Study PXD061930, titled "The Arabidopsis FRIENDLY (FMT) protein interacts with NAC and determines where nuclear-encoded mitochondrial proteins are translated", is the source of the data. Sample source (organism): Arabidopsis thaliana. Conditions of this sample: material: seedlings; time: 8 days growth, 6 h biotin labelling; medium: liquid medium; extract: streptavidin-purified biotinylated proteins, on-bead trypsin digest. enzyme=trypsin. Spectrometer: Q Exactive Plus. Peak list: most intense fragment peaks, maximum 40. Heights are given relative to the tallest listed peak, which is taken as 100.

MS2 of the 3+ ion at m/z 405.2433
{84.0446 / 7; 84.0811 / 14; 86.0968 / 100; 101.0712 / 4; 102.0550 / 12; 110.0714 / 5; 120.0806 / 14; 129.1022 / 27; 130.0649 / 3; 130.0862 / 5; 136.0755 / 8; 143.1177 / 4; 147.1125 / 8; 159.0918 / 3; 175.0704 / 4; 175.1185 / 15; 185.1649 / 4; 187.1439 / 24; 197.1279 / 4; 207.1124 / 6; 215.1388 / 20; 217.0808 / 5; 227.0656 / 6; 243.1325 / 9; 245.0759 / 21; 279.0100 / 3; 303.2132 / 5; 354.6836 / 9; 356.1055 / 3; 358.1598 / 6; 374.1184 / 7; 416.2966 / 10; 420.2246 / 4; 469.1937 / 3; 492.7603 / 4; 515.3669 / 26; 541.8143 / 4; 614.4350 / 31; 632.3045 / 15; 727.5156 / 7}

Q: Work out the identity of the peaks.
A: {"y1 +R": 175.1185, "y2 +K": 303.2132, "y3 +L": 416.2966, "y4 +V": 515.3669, "y5 +V": 614.4350, "y6 +I": 727.5156, "b2 +LE": 243.1325, "b3 +D": 358.1598, "y9-H2O 2+": 541.8143, "b4-H2O": 469.1937, "a2": 215.1388, "int ED-CO": 217.0808, "int ED-H2O": 227.0656, "int ED": 245.0759, "int EDE-H2O": 356.1055, "int EDE": 374.1184, "immonium E-H2O": 84.0446, "immonium K-NH3": 84.0811, "immonium L/I": 86.0968, "immonium E": 102.0550}

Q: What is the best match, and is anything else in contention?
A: LEDEIVVLKR, high, 99%

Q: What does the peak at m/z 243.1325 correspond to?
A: Peak m/z 243.1325 -> b2: the first 2 residues (LE), charge 1+.

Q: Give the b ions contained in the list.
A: b2 and b3.

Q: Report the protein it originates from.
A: WEB family protein At5g16730, chloroplastic (At5g16730, Q9LFE4), residues 270 to 279; the same sequence is also encoded elsewhere (other genes: 2).